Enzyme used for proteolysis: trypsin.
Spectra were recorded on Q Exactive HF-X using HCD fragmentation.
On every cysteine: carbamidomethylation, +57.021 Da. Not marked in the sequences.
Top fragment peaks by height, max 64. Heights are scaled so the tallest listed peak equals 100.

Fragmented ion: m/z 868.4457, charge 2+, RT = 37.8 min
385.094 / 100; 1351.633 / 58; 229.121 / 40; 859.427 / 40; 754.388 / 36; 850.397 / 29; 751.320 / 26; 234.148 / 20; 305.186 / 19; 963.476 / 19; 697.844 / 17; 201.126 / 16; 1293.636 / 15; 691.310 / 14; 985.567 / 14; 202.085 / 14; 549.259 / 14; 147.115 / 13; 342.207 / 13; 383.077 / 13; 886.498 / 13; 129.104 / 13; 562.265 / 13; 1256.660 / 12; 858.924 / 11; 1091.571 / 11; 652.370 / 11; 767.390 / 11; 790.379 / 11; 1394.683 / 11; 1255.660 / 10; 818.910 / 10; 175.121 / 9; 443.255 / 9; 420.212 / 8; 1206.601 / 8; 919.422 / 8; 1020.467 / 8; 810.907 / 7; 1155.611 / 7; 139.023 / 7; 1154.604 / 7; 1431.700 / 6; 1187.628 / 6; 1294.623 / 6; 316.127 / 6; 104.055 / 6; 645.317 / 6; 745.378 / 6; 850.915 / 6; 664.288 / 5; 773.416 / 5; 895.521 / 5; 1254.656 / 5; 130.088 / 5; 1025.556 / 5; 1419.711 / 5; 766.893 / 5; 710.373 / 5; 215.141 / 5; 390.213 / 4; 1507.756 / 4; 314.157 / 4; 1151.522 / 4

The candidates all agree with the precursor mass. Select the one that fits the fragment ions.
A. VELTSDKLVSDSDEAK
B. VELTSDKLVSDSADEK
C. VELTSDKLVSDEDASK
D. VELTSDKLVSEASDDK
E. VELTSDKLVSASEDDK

It is C, VELTSDKLVSDEDASK.

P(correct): 99%
Labelled peaks: 129.10 = y1-H2O | 130.09 = y1-NH3 | 147.12 = y1 | 201.13 = a2 | 215.14 = internal-LT | 229.12 = b2 | 234.15 = y2 | 305.19 = y3 | 342.21 = b3 | 420.21 = y4 | 443.26 = b4 | 549.26 = y5 | 645.32 = b6 | 664.29 = y6 | 697.84 = y13^2+ | 745.38 = y14-H2O^2+ | 751.32 = y7 | 754.39 = y14^2+ | 773.42 = b7 | 818.91 = y15^2+ | 850.40 = y8 | 886.50 = b8 | 963.48 = y9 | 985.57 = b9 | 1091.57 = y10 | 1187.63 = b11 | 1206.60 = y11 | 1293.64 = y12 | 1394.68 = y13 | 1431.70 = b13 | 1507.76 = y14